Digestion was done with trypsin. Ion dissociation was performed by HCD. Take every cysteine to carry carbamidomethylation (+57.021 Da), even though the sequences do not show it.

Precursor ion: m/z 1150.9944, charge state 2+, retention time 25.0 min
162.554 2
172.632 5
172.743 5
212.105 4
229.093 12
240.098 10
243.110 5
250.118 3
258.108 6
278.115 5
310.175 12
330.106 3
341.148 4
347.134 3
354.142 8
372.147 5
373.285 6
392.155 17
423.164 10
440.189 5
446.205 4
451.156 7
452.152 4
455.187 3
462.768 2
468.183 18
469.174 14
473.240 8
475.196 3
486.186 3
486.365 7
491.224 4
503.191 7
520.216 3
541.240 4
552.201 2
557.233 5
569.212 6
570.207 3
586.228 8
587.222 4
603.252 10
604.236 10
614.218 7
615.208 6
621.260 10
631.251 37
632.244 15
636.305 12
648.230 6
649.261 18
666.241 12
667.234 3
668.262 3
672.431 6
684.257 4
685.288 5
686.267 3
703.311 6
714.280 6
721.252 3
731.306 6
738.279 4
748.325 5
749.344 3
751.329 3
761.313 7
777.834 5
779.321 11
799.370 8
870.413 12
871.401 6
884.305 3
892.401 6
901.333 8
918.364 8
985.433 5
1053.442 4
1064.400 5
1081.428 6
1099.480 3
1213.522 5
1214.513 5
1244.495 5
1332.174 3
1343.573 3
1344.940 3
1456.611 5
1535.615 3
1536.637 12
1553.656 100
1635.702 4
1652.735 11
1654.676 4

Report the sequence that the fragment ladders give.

Given a precursor m/z of 1150.9944 and a charge of 2+, the neutral mass equals 2299.974 Da.

The y series goes from the C-terminus, and its starting value is water plus a proton (19.018):
y2 310.175: +291.157 = maybe K + Y; order not shown
y3 473.240: +163.065 = Y
y4 636.305: +163.065 = Y
y5 799.370: +163.065 = Y
y6 870.413: +71.043 = A
y7 985.433: +115.020 = D
y8 1099.480: +114.047 = N
y9 1213.522: +114.042 = N
y11 1456.611: +243.089 = maybe D + Q, or E + N, or G + W; order not shown
y12 1553.656: +97.045 = P
y13 1652.735: +99.079 = V
Remainder from the last y ion to MH+: 648.25 = unidentified residues

b-ion series, N-terminus onward, starting at 1.007 (a proton):
b2 258.108: +257.101 = maybe A + W, or C(+57.02) + P, or E + Q; order not shown
b3 372.147: +114.039 = N
b4 486.186: +114.039 = N
b5 649.261: +163.075 = Y
b6 748.325: +99.064 = V

Result: <257.101>NNYVP<243.089>NNDAYYY<291.157>, incomplete where a mass is shown.

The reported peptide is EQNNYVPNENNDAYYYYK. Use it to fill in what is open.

257.101 Da is EQ, whose residues add up to 257.101.
243.089 Da is NE, whose residues add up to 243.086.
291.157 Da is YK, whose residues add up to 291.158.
The peptide's calculated mass is 2299.966 Da.

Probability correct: 0.99
Ions assigned: PN internal at 212.105, NN internal at 229.093, b2-H2O at 240.098, QN internal at 243.110, NY-CO internal at 250.118, b2 at 258.108, NY internal at 278.115, y2 at 310.175, PNE internal at 341.148, b3-H2O at 354.142, b3 at 372.147, NNY internal at 392.155, PNEN internal at 455.187, b4-H2O at 468.183, b4-NH3 at 469.174, y3 at 473.240, b4 at 486.186, NNYV internal at 491.224, QNNY internal at 520.216, a5 at 621.260, b5-H2O at 631.251, y4 at 636.305, b5 at 649.261, PNENND internal at 684.257, b6-NH3 at 731.306, b6 at 748.325, y5 at 799.370, y6 at 870.413, y7 at 985.433, y8 at 1099.480, y9 at 1213.522, y11 at 1456.611, y12-NH3 at 1536.637, y12 at 1553.656, y13-NH3 at 1635.702, y13 at 1652.735